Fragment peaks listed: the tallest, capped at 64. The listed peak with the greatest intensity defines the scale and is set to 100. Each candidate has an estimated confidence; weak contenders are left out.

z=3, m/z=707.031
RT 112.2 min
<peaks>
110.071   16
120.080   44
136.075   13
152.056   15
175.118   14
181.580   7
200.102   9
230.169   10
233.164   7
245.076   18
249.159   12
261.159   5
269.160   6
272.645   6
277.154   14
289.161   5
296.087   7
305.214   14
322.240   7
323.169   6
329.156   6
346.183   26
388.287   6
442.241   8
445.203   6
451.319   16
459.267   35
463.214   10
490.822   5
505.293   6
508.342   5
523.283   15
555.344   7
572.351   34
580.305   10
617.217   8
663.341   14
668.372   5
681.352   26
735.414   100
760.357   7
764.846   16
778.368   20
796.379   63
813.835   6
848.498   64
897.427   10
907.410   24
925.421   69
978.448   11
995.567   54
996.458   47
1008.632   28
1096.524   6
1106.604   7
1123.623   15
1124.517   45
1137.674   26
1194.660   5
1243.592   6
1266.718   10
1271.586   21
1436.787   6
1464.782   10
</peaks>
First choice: [TMTpro]-W[Dioxidation]GTDEAQFIYILGNR
ID confidence: 90%
Calculated monoisotopic mass: 2118.0707 Da
Bonds covered: 14 of 14
Neutral mass: 2118.071 Da
Fragment annotation: {"imm. F": 120.080, "imm. Y": 136.075, "y1+": 175.118, "int AQ": 200.102, "int FI-CO": 233.164, "int DE": 245.076, "int IY-CO": 249.159, "int FI": 261.159, "int IY": 277.154, "y2+": 289.161, "intact tag": 305.214, "y3-NH3+": 329.156, "y3+": 346.183, "y4-NH3+": 442.241, "y4+": 459.267, "b1+": 523.283, "y5+": 572.351, "b2+": 580.305, "b3-H2O+": 663.341, "b3+": 681.352, "y6+": 735.414, "b4-H2O+": 778.368, "b4+": 796.379, "y7+": 848.498, "a5+": 897.427, "b5-H2O+": 907.410, "b5+": 925.421, "b6-H2O+": 978.448, "y8+": 995.567, "b6+": 996.458, "a7+": 1096.524, "y9-NH3+": 1106.604, "y9+": 1123.623, "b7+": 1124.517, "y10+": 1194.660, "a8+": 1243.592, "b8+": 1271.586}

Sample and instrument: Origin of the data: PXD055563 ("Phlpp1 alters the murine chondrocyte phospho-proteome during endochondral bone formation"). Source species: Mus musculus. Conditions of this sample: material: chondrocytes; extract: phosphopeptide enriched (Fe-NTA); fraction: 10. The digestion used trypsin. Instrument = Orbitrap Fusion Lumos.